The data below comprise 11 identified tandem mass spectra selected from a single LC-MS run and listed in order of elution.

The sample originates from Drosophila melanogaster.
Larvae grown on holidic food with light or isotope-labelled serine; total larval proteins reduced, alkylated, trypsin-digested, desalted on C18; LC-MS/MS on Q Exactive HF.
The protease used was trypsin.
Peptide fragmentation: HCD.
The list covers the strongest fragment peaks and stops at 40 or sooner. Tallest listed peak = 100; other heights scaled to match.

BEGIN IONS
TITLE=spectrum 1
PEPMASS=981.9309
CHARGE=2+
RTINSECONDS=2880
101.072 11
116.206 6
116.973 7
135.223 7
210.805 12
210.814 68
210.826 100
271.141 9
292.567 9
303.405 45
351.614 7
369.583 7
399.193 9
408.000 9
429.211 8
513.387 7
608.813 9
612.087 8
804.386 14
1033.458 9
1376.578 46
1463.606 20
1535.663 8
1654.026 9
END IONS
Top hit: AAQSAASPMDNDQEERDK
Confidence: highly likely, 90%
Precursor neutral mass: 1961.847 Da
Order not shown by the fragments: A1-Q3, S4-A5, P8-D10, N11-D12, Q13-K18
Fragment matches:
101.072 → Imm-Q
271.141 → b3
429.211 → b5
804.386 → y6
1033.458 → y8
1376.578 → y11
1463.606 → y12

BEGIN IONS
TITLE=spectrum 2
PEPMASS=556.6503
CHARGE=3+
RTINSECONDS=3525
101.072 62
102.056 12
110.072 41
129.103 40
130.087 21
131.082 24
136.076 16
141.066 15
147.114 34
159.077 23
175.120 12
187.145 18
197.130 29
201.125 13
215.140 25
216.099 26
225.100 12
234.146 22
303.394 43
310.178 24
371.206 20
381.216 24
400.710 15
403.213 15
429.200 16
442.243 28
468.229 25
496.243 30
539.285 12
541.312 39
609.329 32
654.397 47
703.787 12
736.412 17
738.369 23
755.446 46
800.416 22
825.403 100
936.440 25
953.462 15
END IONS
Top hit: VM[+15.9949]RPGKDITLVAHSK
Confidence: almost certain, 99%
Precursor neutral mass: 1666.929 Da
Order not shown by the fragments: V1-R3, P4-D7
Fragment matches:
110.072 → Imm-H
129.103 → y1-H2O
130.087 → y1-NH3
147.114 → y1
234.146 → y2
371.206 → y3
400.710 → b7^2
403.213 → b3
442.243 → y4
539.285 → b5-H2O
541.312 → y5
654.397 → y6
736.412 → b7-CH4SO
755.446 → y7
800.416 → b7
Probably co-isolated: ASQSEIDAYK, charge 2, m/z 556.27; its peaks: b2 159.077, y2 310.178, y3 381.216, y4 496.243, y5 609.329, y6 738.369, y7 825.403, y8 953.462

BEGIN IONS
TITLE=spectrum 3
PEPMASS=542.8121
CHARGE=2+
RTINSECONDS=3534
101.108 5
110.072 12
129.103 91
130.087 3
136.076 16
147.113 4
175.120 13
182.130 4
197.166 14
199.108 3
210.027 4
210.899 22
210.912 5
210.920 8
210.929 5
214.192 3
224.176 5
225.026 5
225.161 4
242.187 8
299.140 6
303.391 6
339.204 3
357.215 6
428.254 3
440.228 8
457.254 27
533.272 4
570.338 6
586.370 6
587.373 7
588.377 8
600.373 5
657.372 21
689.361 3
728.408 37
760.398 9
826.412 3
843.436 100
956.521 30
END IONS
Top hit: KIDASLPANR
Confidence: almost certain, 99%
Precursor neutral mass: 1083.610 Da
Order not shown by the fragments: P7-N9
Fragment matches:
101.108 → a1
175.120 → y1
214.192 → a2
224.176 → b2-H2O
225.161 → b2-NH3
242.187 → b2
339.204 → b3-H2O
357.215 → b3
428.254 → b4
440.228 → y4-NH3
457.254 → y4
570.338 → y5
657.372 → y6
728.408 → y7
826.412 → y8-NH3
843.436 → y8
956.521 → y9

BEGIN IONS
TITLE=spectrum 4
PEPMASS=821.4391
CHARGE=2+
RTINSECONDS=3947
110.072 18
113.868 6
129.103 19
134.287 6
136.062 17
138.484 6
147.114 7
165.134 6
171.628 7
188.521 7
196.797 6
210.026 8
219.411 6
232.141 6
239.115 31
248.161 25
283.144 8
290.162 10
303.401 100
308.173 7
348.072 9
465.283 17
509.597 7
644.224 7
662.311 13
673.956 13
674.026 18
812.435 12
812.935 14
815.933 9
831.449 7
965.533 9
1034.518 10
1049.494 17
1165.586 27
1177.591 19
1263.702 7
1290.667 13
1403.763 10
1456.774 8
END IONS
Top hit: HTILKENGEC[+57.0215]LVTK
Confidence: highly likely, 90%
Precursor neutral mass: 1640.864 Da
Order not shown by the fragments: H1-T2, E6-V12
Fragment matches:
110.072 → Imm-H
129.103 → y1-H2O
147.114 → y1
239.115 → b2
248.161 → y2
465.283 → b4
812.435 → precursor-H2O^2
812.935 → precursor-H2O^2 M+1
1049.494 → y9
1177.591 → y10
1290.667 → y11
1403.763 → y12

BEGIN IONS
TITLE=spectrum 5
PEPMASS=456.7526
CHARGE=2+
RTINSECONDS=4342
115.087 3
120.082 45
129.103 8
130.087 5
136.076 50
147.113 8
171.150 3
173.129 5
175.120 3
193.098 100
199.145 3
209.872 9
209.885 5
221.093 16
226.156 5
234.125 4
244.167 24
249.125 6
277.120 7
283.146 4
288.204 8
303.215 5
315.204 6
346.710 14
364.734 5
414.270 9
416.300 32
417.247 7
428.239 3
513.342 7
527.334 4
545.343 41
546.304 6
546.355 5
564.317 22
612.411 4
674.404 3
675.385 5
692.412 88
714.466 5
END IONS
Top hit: GYFEIRK
Confidence: almost certain, 99%
Precursor neutral mass: 911.491 Da
Order not shown by the fragments: none
Fragment matches:
120.082 → Imm-F
129.103 → y1-H2O
130.087 → y1-NH3
136.076 → Imm-Y
147.113 → y1
193.098 → a2
221.093 → b2
249.125 → int. FE-CO
277.120 → int. FE
303.215 → y2
346.710 → y5^2
416.300 → y3
428.239 → y6^2
527.334 → y4-H2O
545.343 → y4
546.304 → int. FEIR
674.404 → y5-H2O
675.385 → y5-NH3
692.412 → y5
Probably co-isolated: NFRKPLVVVAPK, charge 3, m/z 456.62; its peaks: y2 244.167, y3 315.204, y4 414.270, y5 513.342, y6 612.411

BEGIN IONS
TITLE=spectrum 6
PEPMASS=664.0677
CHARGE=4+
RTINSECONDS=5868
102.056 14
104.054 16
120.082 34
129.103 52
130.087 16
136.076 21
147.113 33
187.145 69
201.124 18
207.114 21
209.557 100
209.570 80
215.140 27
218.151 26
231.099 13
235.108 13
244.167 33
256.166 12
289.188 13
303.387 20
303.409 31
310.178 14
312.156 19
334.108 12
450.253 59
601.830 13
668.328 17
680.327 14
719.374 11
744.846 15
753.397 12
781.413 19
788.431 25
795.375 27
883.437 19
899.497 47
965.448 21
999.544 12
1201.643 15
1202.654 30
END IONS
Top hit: QKDIFSMDVTEEESDPREVEAAK
Confidence: highly likely, 90%
Precursor neutral mass: 2652.242 Da
Order not shown by the fragments: Q1-S6, M7-D8, E12-D15, P16-E20
Fragment matches:
102.056 → Imm-E
104.054 → Imm-M
120.082 → Imm-F
129.103 → y1-H2O
130.087 → y1-NH3
147.113 → y1
201.124 → y2-NH3
218.151 → y2
289.188 → y3
334.108 → int. SMD
450.253 → y8^2
680.327 → y12^2
719.374 → b6
744.846 → y13^2
795.375 → y14^2
899.497 → y8
965.448 → b8

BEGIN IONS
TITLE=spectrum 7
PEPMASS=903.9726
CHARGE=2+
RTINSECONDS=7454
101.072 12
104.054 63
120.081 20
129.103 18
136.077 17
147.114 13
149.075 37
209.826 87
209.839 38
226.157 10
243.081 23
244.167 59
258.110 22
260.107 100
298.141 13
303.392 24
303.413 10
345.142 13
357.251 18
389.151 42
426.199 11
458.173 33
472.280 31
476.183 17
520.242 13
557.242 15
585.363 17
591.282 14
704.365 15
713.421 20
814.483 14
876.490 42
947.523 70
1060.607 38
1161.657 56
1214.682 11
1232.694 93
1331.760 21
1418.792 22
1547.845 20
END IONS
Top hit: MQESVATLAYQIDLPK
Confidence: almost certain, 99%
Precursor neutral mass: 1805.931 Da
Order not shown by the fragments: M1-Q2
Fragment matches:
101.072 → Imm-Q
104.054 → Imm-M
129.103 → y1-H2O
136.077 → Imm-Y
147.114 → y1
226.157 → y2-H2O
243.081 → b2-NH3
244.167 → y2
258.110 → int. QE
260.107 → b2
345.142 → int. QES
357.251 → y3
389.151 → b3
458.173 → b4-H2O
472.280 → y4
476.183 → b4
520.242 → int. YQID
557.242 → b5-H2O
585.363 → y5
713.421 → y6
876.490 → y7
947.523 → y8
1060.607 → y9
1161.657 → y10
1214.682 → y11-H2O
1232.694 → y11
1331.760 → y12
1418.792 → y13
1547.845 → y14

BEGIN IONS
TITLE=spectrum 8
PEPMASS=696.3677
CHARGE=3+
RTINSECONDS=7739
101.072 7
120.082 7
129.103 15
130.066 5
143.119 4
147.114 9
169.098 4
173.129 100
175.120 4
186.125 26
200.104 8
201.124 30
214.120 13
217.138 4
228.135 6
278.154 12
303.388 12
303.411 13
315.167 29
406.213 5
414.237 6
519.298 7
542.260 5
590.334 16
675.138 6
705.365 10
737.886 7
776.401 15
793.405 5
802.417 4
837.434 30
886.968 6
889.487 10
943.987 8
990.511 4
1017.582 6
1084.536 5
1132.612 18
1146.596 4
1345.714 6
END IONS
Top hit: SLNVAQENVDKLADALQMK
Confidence: almost certain, 99%
Precursor neutral mass: 2086.081 Da
Order not shown by the fragments: S1-L2, A5-Q6, N8-V9
Fragment matches:
101.072 → Imm-Q
129.103 → y1-H2O
147.114 → y1
173.129 → a2
186.125 → int. NV-CO
200.104 → int. AQ
201.124 → b2
214.120 → int. NV
228.135 → int. LN
278.154 → y2
315.167 → b3
406.213 → y3
414.237 → b4
519.298 → y4
590.334 → y5
705.365 → y6
737.886 → y13^2
776.401 → y7
793.405 → y14-NH3^2
837.434 → y15^2
886.968 → y16^2
889.487 → y8
943.987 → y17^2
1017.582 → y9
1132.612 → y10
1345.714 → y12

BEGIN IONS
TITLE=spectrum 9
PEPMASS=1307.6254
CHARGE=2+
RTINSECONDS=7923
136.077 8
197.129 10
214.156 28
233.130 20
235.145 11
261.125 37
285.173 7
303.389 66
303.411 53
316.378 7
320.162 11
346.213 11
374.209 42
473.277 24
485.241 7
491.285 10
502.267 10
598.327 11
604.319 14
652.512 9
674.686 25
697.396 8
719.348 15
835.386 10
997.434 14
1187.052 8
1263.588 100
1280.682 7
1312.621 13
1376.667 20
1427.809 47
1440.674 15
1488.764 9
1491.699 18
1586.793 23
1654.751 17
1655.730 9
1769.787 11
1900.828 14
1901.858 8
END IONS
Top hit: QIPYIVMDYDIPMTVEQC[+57.0215]RDK
Confidence: highly likely, 90%
Precursor neutral mass: 2613.236 Da
Order not shown by the fragments: Q1-I2, P3-Y4, I5-V6, P12-K21
Fragment matches:
136.077 → Imm-Y
214.156 → a2
374.209 → int. IPY
473.277 → int. PYIV
485.241 → b4-NH3
502.267 → b4
598.327 → b5-NH3
604.319 → int. PYIVM
697.396 → b6-NH3
719.348 → int. PYIVMD
1187.052 → y19^2
1263.588 → y10
1376.667 → y11
1491.699 → y12
1654.751 → y13
1769.787 → y14
1900.828 → y15

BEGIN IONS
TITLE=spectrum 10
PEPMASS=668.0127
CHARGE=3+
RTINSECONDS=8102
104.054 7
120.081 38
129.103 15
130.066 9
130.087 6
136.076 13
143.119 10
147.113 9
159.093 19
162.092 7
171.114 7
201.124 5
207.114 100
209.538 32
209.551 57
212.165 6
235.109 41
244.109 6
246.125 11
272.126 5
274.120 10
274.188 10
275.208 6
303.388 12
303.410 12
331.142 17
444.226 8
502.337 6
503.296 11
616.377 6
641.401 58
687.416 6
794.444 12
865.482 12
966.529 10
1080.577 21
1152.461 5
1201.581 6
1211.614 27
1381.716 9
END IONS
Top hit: SFISWGIMNTAYENLKK
Confidence: almost certain, 99%
Precursor neutral mass: 2001.016 Da
Order not shown by the fragments: S1-F2, I3-W5, G6-I7, Y12-E13, N14-L15
Fragment matches:
104.054 → Imm-M
120.081 → Imm-F
129.103 → y1-H2O
130.087 → y1-NH3
136.076 → Imm-Y
143.119 → int. GI-CO
147.113 → y1
159.093 → Imm-W
171.114 → int. GI
201.124 → int. IS
207.114 → a2
235.109 → b2
244.109 → int. WG
246.125 → int. SW-CO
274.120 → int. SW
275.208 → y2
331.142 → int. SWG
444.226 → int. ISWG
502.337 → y4
794.444 → y6
865.482 → y7
966.529 → y8
1080.577 → y9
1211.614 → y10
1381.716 → y12

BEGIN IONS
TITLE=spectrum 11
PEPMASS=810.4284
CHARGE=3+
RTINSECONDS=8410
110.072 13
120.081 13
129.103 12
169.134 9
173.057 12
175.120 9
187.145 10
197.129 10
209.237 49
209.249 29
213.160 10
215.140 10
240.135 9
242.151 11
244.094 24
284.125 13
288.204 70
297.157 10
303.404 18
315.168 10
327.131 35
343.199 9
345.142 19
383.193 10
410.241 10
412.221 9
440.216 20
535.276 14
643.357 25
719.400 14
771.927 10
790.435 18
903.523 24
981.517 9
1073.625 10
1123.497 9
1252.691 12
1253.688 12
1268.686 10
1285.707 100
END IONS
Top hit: DGATLQMGIGSIPDAVLAALHNHK
Confidence: highly likely, 90%
Precursor neutral mass: 2428.263 Da
Order not shown by the fragments: D1-G2, L5-I9, G10-I12, P13-D14, A15-V16, A19-L20, H21-K24
Fragment matches:
110.072 → Imm-H
129.103 → y1-H2O
173.057 → b2
187.145 → int. TL-CO
197.129 → int. TL-H2O
213.160 → int. VL
215.140 → int. TL
242.151 → int. LQ
244.094 → b3
284.125 → int. PDA
315.168 → int. GIGS
327.131 → b4-H2O
343.199 → int. TLQ
345.142 → b4
383.193 → int. PDAV
440.216 → b5-H2O
535.276 → y4
643.357 → y12^2
719.400 → y6
771.927 → y15^2
790.435 → y7
903.523 → y8
1073.625 → y10
1268.686 → y12-NH3
1285.707 → y12